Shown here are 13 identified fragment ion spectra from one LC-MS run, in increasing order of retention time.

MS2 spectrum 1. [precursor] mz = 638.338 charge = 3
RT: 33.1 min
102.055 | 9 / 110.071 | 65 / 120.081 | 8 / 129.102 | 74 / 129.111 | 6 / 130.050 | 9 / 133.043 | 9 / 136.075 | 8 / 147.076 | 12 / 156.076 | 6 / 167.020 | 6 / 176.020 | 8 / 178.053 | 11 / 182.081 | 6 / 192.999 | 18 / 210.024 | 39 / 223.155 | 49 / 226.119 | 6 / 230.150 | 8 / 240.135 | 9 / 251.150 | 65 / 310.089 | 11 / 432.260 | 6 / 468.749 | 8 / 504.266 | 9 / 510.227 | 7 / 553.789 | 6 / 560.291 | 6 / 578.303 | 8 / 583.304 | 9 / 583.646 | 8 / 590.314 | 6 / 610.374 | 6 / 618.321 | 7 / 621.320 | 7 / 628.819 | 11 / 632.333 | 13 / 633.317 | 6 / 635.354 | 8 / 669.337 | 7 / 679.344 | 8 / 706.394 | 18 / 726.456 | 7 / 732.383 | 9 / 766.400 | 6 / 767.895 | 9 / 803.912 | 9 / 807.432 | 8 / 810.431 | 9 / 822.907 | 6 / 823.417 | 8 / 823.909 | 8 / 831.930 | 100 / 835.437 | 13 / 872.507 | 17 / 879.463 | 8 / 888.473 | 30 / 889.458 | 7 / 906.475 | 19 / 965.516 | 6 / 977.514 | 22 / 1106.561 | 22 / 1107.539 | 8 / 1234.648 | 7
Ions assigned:
102.055,imm(E)
110.071,imm(H)
120.081,imm(F)
223.155,a2+
230.150,int TK
251.150,b2+
468.749,b10++
504.266,b11++
553.789,y10++
560.291,b7-H2O+
578.303,b7+
632.333,p-H2O+++
635.354,y5+
679.344,b8+
706.394,y6+
732.383,y14++
767.895,y15++
807.432,b9+
810.431,b17++
823.417,y17-NH3++
831.930,y17++
835.437,y7+
879.463,y18-H2O++
888.473,y18++
889.458,y8-NH3+
906.475,y8+
977.514,y9+
1106.561,y10+
1234.648,y11+
Peptide candidates:
* HLGAAGATKEAAEAGRKQF	near certain, 99%
Organism: Homo sapiens

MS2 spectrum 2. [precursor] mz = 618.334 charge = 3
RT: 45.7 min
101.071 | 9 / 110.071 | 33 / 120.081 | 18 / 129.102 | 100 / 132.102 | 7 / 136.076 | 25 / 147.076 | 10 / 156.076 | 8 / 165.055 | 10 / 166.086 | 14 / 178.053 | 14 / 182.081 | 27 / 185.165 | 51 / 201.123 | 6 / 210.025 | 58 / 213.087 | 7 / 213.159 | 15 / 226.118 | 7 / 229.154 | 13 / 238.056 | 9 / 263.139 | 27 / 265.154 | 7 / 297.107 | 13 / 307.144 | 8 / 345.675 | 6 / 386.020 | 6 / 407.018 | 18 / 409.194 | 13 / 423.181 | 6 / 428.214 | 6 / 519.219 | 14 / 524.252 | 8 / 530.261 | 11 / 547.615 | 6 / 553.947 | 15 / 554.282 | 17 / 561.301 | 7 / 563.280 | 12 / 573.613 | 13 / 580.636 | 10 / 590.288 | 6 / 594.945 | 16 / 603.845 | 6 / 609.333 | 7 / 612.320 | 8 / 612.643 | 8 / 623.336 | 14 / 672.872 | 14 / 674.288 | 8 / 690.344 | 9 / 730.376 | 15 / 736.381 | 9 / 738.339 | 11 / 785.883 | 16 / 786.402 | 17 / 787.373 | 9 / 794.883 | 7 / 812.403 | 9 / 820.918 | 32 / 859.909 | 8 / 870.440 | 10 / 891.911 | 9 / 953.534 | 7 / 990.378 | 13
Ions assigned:
136.076,imm(Y)
182.081,y1+
185.165,a2+
213.159,b2+
297.107,y2+
547.615,y14+++
580.636,y15+++
612.320,p-H2O+++
623.336,y5+
787.373,b7+
812.403,y14-NH3++
820.918,y14++
870.440,y15++
953.534,y8+
Peptide candidates:
* LVGNKC[+57.0215]DLTTKKVVDY	very likely, 90%
Organism: Homo sapiens

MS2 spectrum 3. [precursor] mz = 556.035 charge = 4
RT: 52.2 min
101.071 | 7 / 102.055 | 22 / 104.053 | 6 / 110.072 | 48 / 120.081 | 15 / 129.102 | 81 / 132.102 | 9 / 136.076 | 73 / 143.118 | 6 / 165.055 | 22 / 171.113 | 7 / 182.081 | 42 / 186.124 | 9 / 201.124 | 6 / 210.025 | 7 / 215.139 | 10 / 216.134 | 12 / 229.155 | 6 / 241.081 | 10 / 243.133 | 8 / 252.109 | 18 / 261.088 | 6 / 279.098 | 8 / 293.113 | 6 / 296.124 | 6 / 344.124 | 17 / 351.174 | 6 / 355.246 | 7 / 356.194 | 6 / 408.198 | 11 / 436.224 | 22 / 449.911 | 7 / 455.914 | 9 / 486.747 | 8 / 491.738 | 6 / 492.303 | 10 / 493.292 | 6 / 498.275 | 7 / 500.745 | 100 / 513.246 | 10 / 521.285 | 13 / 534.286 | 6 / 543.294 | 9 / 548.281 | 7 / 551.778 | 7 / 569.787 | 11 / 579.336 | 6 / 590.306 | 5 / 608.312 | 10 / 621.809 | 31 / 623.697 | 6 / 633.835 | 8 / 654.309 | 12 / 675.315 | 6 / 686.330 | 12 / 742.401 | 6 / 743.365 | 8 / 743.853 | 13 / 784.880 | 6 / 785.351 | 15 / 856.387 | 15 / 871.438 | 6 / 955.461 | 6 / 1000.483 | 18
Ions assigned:
101.071,imm(Q)
102.055,imm(E)
104.053,imm(M)
110.072,imm(H)
136.076,imm(Y)
182.081,y1+
252.109,b2+
293.113,y2-NH3+
351.174,b3+
408.198,b4+
455.914,b12+++
513.246,b9++
521.285,b5+
551.778,p-NH3++++
569.787,b10++
590.306,b6-H2O+
608.312,b6+
633.835,b11++
654.309,y5+
743.365,y12++
785.351,y6+
856.387,y7+
955.461,y8+
Peptide candidates:
* HNVGLSKC[+57.0215]EIKVAMSKEQY	near certain, 99%
Organism: Homo sapiens

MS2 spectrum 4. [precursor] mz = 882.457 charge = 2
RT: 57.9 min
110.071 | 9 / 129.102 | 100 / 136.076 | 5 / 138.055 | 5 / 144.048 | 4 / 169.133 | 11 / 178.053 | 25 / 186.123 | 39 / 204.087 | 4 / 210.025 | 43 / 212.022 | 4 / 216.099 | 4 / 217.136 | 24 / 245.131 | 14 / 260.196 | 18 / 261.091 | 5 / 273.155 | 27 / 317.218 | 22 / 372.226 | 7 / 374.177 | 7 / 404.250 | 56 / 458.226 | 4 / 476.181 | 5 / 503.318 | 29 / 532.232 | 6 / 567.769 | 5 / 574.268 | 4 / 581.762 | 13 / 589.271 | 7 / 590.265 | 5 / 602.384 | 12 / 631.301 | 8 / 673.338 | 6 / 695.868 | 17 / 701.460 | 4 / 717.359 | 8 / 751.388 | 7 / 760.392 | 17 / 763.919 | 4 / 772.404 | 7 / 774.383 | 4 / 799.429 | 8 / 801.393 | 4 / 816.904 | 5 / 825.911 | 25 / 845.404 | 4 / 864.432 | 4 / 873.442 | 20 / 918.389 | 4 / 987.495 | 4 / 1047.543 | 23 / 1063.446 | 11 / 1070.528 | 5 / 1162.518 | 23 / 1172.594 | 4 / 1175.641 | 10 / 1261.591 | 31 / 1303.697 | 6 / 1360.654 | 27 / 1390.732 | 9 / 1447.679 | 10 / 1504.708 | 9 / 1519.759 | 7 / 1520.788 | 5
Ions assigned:
186.123,int KG
216.099,int SGA
217.136,a2+
245.131,b2+
260.196,y2+
261.091,int ME
273.155,int SGK
317.218,y3+
372.226,int VSGK
374.177,b3+
404.250,y4+
503.318,y5+
532.232,b10++
581.762,b11++
589.271,b6+
602.384,y6+
631.301,b12++
695.868,y14++
701.460,y7+
717.359,b7+
751.388,y15-H2O++
760.392,y15++
774.383,b8+
816.904,b16++
825.911,y16++
873.442,p-H2O++
1047.543,y10+
1063.446,b10+
1162.518,b11+
1175.641,y11+
1261.591,b12+
1303.697,y13+
1360.654,b13+
1390.732,y14+
1447.679,b14+
1504.708,b15+
1519.759,y15+
Peptide candidates:
* IMESGAKGC[+57.0215]EVVVSGKL	near certain, 99%
Organism: Homo sapiens

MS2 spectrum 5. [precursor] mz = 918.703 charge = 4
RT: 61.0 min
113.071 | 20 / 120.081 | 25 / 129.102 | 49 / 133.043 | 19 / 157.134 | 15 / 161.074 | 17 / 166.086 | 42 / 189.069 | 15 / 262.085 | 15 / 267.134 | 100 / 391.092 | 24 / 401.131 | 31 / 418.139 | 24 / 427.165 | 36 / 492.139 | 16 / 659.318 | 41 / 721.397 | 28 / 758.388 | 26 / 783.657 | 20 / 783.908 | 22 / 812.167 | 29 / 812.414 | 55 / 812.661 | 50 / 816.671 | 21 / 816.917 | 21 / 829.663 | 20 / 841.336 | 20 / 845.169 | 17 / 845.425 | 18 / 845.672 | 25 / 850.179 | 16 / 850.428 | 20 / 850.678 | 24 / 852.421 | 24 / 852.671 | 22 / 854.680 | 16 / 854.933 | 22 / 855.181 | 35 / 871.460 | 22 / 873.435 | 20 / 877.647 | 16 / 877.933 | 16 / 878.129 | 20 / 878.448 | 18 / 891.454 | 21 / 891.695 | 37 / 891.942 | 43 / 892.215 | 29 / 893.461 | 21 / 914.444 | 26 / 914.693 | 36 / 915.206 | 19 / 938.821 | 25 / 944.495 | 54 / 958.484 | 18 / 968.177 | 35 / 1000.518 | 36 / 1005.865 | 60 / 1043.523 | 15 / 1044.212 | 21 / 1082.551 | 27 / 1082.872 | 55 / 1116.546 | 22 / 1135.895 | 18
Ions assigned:
120.081,imm(F)
133.043,imm(C(cam))
161.074,a2+
166.086,y1+
189.069,b2+
262.085,int C[+57.0215]T
267.134,y2+
391.092,int DDC[+57.0215]
418.139,b4+
427.165,y3+
492.139,int DDC[+57.0215]T
659.318,b6+
721.397,b13++
758.388,b7+
841.336,y7+
893.461,b17++
914.444,p-NH3++++
914.693,p-NH3++++ 13C
944.495,b27+++
968.177,b28+++
1000.518,b9+
1005.865,b29+++
1044.212,b30+++
1082.551,b31+++
1135.895,b32+++
Peptide candidates:
* GMNDKIVIEKQGKGTADETSKSGKQSIAIDDC[+57.0215]TF	very likely, 90%
Organism: Homo sapiens

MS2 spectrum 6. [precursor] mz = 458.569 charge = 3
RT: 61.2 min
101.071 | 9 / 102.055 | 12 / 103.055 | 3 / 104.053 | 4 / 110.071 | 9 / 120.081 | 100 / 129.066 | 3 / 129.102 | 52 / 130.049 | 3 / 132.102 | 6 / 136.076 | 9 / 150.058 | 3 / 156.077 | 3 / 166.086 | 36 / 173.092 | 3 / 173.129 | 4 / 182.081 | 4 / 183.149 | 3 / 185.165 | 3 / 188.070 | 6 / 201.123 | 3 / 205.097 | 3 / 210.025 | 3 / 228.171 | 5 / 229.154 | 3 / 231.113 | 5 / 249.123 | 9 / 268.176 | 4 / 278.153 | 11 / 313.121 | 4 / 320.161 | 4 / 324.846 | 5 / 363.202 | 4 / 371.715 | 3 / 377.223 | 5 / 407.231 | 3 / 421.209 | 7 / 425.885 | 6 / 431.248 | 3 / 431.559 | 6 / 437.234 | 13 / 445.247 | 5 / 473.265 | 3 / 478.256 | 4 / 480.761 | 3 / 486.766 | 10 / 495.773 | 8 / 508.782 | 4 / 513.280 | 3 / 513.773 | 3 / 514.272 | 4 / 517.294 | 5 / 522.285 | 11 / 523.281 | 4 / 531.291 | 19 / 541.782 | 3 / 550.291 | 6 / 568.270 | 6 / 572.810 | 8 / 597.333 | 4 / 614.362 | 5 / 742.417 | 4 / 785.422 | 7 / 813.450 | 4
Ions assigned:
101.071,imm(Q)
102.055,imm(E)
104.053,imm(M)
120.081,imm(F)
166.086,y1+
173.092,int TA
173.129,int IS-CO
201.123,int IS
249.123,y2-CH4SO+
268.176,b2-NH3+
313.121,y2+
320.161,y3-CH4SO+
363.202,b6-NH3++
371.715,b6++
421.209,y4-CH4SO+
437.234,p-CH4SO+++
445.247,b7++
486.766,b8-H2O++
495.773,b8++
522.285,b9-H2O++
531.291,b9++
597.333,b5-NH3+
614.362,b5+
742.417,b6+
Peptide candidates:
* KRISEQFTAM[+15.9949]F	near certain, 99%

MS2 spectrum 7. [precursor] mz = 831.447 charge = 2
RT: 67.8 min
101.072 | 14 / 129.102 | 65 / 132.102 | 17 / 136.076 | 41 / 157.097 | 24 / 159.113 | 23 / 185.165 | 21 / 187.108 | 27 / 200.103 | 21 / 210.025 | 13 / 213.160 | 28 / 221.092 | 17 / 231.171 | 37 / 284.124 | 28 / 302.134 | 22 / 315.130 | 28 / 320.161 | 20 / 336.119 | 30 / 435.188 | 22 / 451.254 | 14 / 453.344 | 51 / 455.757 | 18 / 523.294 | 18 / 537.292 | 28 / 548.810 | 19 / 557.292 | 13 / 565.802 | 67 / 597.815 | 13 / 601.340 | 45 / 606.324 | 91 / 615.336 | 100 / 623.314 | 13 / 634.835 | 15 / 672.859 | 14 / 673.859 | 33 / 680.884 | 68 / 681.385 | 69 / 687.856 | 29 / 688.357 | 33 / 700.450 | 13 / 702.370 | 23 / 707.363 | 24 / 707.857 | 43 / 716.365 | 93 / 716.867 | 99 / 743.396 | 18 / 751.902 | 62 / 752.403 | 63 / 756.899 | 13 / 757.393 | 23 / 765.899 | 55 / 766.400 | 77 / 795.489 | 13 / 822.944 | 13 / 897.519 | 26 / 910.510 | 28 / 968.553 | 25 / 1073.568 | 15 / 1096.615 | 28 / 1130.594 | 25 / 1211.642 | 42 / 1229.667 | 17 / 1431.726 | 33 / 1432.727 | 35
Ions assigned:
101.072,imm(Q)
132.102,y1+
136.076,imm(Y)
159.113,a2+
187.108,b2+
213.160,y2-H2O+
231.171,y2+
284.124,b3-H2O+
302.134,b3+
315.130,int AQD
320.161,int YGV
336.119,int DYG
435.188,int DYGV
451.254,y4+
548.810,b10++
597.815,b11-NH3++
606.324,b11++
680.884,y12++
681.385,y12++ 13C
687.856,b12++
688.357,b12++ 13C
707.363,b13-H2O++
707.857,b13-NH3++
716.365,b13++
716.867,b13++ 13C
756.899,b14-H2O++
757.393,b14-NH3++
765.899,b14++
766.400,b14++ 13C
897.519,b8+
968.553,b9+
1096.615,b10+
1211.642,b11+
1431.726,b13+
1432.727,b13+ 13C
Peptide candidates:
* VSDPKRTIAQDYGVL	near certain, 99%
Organism: Homo sapiens

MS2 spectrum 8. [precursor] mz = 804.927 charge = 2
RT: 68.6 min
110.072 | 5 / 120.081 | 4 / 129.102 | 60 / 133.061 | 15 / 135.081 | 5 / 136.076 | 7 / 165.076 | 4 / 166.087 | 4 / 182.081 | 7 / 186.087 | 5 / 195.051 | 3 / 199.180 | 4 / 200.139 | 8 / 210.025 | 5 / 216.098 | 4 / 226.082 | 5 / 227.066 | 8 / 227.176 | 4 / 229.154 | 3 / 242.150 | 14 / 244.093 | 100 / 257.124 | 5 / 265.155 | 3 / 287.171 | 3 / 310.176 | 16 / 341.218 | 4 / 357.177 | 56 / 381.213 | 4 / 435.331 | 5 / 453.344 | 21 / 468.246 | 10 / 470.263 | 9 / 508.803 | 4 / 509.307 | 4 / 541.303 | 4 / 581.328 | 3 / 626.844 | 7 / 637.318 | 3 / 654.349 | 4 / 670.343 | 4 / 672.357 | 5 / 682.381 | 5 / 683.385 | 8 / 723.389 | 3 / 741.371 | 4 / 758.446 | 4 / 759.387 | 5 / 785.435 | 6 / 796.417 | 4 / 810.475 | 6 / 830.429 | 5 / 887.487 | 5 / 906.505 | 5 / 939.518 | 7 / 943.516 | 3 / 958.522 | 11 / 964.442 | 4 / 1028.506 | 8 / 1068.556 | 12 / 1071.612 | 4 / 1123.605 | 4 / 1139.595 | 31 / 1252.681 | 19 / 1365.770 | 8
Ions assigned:
136.076,imm(Y)
182.081,y1+
199.180,int LL-CO
200.139,int AK
216.098,a2+
226.082,b2-H2O+
227.066,b2-NH3+
227.176,int LL
242.150,int QL
244.093,b2+
287.171,int SAK
310.176,y2+
357.177,b3+
381.213,y3+
468.246,y4+
470.263,b4+
541.303,b5+
581.328,y5+
626.844,y11++
670.343,b6+
682.381,y6+
683.385,y12++
796.417,p-NH3++
810.475,y7+
939.518,y8+
1068.556,y9+
1123.605,b10-H2O+
1139.595,y10+
1252.681,y11+
1365.770,y12+
Peptide candidates:
* DQLLAEEKTISAKY	near certain, 99%
Organism: Homo sapiens

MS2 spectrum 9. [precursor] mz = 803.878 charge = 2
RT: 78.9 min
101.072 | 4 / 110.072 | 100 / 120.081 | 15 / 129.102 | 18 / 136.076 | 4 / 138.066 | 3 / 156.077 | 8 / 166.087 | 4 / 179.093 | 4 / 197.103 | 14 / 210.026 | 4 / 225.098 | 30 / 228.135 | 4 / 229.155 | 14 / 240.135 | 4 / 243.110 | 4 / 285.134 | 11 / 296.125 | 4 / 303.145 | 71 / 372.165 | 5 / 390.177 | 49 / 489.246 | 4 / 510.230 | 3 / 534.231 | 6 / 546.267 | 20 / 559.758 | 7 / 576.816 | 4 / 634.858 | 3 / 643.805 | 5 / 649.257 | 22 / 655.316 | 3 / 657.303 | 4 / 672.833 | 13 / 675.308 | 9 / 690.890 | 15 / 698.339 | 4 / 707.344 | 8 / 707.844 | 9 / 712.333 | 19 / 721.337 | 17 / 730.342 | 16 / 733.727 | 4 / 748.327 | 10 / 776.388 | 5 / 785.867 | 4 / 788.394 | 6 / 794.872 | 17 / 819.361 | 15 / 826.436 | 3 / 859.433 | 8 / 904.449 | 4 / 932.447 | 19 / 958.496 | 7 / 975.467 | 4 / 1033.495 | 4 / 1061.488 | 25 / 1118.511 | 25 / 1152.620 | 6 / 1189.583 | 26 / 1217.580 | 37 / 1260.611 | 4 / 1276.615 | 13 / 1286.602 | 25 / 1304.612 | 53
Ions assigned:
110.072,imm(H)
120.081,imm(F)
166.087,y1+
197.103,int SH-CO
225.098,int SH
285.134,y2-H2O+
303.145,y2+
372.165,y3-H2O+
390.177,y3+
489.246,y4+
534.231,b4+
546.267,y5+
559.758,b10++
643.805,b12-H2O++
649.257,b5+
657.303,y6-H2O+
672.833,y12++
675.308,y6+
712.333,b13-H2O++
721.337,b13++
730.342,y13++
748.327,b6+
788.394,y7+
794.872,p-H2O++
819.361,b7+
859.433,y8+
904.449,a8+
932.447,b8+
958.496,y9+
1033.495,a9+
1061.488,b9+
1118.511,b10+
1189.583,a11+
1217.580,b11+
1276.615,a12+
1286.602,b12-H2O+
1304.612,b12+
Peptide candidates:
* FDRDDVALEGVSHF	near certain, 99%
Organism: Homo sapiens

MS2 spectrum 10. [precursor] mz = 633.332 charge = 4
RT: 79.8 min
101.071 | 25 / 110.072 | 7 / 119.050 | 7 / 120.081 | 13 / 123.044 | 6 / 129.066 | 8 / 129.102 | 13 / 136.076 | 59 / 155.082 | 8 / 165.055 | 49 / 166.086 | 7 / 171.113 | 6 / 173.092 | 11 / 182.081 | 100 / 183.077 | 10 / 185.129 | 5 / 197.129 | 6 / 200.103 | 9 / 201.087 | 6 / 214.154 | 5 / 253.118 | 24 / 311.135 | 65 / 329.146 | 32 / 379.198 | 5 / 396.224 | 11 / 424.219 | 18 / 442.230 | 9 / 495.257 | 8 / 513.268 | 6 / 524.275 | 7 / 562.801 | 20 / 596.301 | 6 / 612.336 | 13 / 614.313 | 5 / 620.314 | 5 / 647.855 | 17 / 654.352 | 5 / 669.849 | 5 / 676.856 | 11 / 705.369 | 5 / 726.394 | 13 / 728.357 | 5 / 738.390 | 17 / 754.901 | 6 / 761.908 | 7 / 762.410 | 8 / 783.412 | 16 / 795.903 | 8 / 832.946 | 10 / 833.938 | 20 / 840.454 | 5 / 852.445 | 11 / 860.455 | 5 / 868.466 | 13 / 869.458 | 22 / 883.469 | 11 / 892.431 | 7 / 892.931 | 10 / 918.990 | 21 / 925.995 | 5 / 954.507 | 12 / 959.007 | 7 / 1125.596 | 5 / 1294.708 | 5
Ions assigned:
101.071,imm(Q)
110.072,imm(H)
136.076,imm(Y)
171.113,int VA
173.092,a2+
182.081,y1+
183.077,b2-H2O+
185.129,int IA
197.129,int PV
200.103,int AQ
201.087,b2+
253.118,y2+
311.135,b3-H2O+
329.146,b3+
424.219,b4-H2O+
442.230,b4+
495.257,b5-H2O+
513.268,b5+
562.801,y10-H2O++
596.301,b6-H2O+
614.313,b6+
728.357,b8+
762.410,y7+
795.903,y14++
852.445,y15++
959.007,y18++
Peptide candidates:
* EAQIATGGVIDPVHSHRVPVDVAY	near certain, 99%

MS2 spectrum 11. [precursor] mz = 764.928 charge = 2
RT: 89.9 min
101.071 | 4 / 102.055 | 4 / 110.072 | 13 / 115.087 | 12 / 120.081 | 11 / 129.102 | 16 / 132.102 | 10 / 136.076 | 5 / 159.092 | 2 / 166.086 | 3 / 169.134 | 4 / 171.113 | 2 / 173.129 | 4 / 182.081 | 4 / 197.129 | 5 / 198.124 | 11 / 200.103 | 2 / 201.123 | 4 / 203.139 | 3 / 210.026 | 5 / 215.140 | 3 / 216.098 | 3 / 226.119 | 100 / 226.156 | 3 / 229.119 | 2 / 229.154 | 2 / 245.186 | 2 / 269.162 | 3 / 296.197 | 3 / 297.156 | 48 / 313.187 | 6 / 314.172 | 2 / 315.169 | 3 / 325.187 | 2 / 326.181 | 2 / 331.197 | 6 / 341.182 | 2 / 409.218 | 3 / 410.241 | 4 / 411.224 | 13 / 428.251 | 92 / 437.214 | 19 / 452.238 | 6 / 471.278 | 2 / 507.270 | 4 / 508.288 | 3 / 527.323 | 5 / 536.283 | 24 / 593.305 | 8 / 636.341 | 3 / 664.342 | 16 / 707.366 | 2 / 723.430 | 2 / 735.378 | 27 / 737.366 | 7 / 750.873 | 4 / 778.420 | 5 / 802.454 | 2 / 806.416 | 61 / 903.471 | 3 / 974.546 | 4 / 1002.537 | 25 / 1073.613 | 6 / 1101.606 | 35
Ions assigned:
101.071,imm(Q)
110.072,imm(H)
132.102,y1+
169.134,int PV-CO
197.129,int PV
198.124,int PQ-CO
200.103,int QA
203.139,y2+
226.119,int PQ
296.197,int PVV
297.156,int PQA
313.187,y3-H2O+
314.172,y3-NH3+
325.187,int VPQ
331.197,y3+
409.218,a4+
410.241,y4-H2O+
411.224,y4-NH3+
428.251,y4+
437.214,b4+
452.238,b10++
508.288,a5+
527.323,y5+
536.283,b5+
593.305,b6+
664.342,b7+
735.378,b8+
778.420,a9+
806.416,b9+
903.471,b10+
974.546,a11+
1002.537,b11+
1073.613,a12+
1101.606,b12+
Peptide candidates:
* DAIHVGAAAPVVPQAL	near certain, 99%
Organism: Homo sapiens

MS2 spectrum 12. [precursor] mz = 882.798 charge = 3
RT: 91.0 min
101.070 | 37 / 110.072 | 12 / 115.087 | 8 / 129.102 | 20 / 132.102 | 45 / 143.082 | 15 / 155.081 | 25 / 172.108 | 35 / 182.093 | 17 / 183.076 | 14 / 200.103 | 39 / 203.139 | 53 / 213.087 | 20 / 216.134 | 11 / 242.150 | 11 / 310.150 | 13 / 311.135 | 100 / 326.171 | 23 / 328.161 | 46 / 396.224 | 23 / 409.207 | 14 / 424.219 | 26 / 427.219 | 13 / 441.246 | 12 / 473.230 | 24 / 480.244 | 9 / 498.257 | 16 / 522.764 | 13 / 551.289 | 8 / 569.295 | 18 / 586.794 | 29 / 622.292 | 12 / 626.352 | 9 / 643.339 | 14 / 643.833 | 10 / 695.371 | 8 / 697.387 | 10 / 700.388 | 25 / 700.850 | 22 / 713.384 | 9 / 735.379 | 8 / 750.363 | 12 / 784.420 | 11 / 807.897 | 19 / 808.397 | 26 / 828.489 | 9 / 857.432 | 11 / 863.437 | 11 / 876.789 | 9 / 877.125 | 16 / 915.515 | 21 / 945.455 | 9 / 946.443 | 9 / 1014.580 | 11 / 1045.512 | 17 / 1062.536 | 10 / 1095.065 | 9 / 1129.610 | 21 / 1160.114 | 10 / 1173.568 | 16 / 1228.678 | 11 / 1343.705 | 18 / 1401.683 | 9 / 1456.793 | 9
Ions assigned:
101.070,a1+
110.072,imm(H)
115.087,int AA-CO
132.102,y1+
143.082,int AA
172.108,a2+
182.093,b2-H2O+
183.076,b2-NH3+
200.103,b2+
203.139,y2+
213.087,int PD
216.134,int SK
242.150,int QI
310.150,b3-H2O+
311.135,b3-NH3+
326.171,int PDL
328.161,b3+
424.219,b4-NH3+
427.219,int PDLT
441.246,b4+
473.230,b8-H2O++
498.257,int PDLTA
522.764,b9-H2O++
551.289,b5-H2O+
569.295,int PDLTAA
586.794,b10-H2O++
643.339,b11-H2O++
643.833,b11-NH3++
700.388,y7+
700.850,b12-H2O++
784.420,y15-NH3++
807.897,b14-H2O++
808.397,b7-H2O+
828.489,y8+
857.432,b15-H2O++
876.789,p-H2O+++
877.125,p-NH3+++
915.515,y9+
945.455,b8-H2O+
946.443,b8-NH3+
1014.580,y10+
1045.512,b9-NH3+
1062.536,b9+
1095.065,y20-NH3++
1129.610,y11+
1160.114,y21++
1173.568,b10-NH3+
1228.678,y12+
1343.705,y13+
1401.683,b12-NH3+
1456.793,y14+
Peptide candidates:
* QAQIQEQHVQIDVDVSKPDLTAAL	near certain, 99%
Organism: Homo sapiens

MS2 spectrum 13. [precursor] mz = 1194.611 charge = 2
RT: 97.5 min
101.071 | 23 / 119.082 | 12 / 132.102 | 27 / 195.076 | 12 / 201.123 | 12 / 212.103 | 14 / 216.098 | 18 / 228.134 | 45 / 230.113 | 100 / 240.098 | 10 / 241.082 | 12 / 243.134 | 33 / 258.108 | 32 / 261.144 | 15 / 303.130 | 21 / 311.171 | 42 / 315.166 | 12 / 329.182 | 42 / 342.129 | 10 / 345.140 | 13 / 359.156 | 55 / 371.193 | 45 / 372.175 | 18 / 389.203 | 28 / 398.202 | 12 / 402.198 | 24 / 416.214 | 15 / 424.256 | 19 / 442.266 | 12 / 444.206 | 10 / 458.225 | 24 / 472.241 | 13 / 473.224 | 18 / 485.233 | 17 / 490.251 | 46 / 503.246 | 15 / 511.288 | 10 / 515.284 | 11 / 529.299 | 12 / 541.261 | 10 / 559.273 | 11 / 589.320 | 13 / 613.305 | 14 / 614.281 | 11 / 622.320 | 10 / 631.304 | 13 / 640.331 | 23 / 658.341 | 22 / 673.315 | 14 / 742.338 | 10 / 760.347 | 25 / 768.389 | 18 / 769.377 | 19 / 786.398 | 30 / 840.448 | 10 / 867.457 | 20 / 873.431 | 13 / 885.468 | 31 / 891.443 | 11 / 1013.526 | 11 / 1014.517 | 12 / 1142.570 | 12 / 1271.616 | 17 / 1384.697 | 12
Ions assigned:
101.071,imm(Q)
132.102,y1+
201.123,int LS
212.103,int QT-H2O
216.098,int SQ
228.134,b2+
230.113,int QT
240.098,int EQ-H2O
243.134,y2-H2O+
258.108,int EQ
261.144,y2+
303.130,int SSQ
311.171,b3-H2O+
315.166,int SQV
329.182,b3+
345.140,int SEQ
359.156,int TQE
371.193,y3-H2O+
372.175,y3-NH3+
389.203,y3+
402.198,int SSQV
416.214,int LSSQ
424.256,b4-H2O+
442.266,b4+
444.206,int SEQV
458.225,int LSEQ
472.241,y4-H2O+
473.224,y4-NH3+
485.233,int EQVQ
490.251,y4+
511.288,b5-H2O+
529.299,b5+
589.320,y5+
640.331,b6-H2O+
658.341,b6+
768.389,b7-H2O+
769.377,b7-NH3+
786.398,b7+
867.457,b8-H2O+
873.431,y8-H2O+
885.468,b8+
891.443,y8+
1013.526,b9+
1142.570,b10+
1271.616,b11+
1384.697,b12+
Peptide candidates:
* VQTLSEQVQEELLSSQVTQEL	near certain, 99%
Organism: Homo sapiens

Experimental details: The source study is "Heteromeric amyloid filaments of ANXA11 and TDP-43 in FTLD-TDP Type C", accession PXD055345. Source species: Homo sapiens. The sample: material: prefrontal cortex, sarkosyl-insoluble filament extract; clinical group: FTLD-TDP type C; extract: sarkosyl-insoluble, chymotrypsin digest; fraction: 3. The digesting enzyme was chymotrypsin. Fragmentation by HCD; spectra measured on Q Exactive Plus.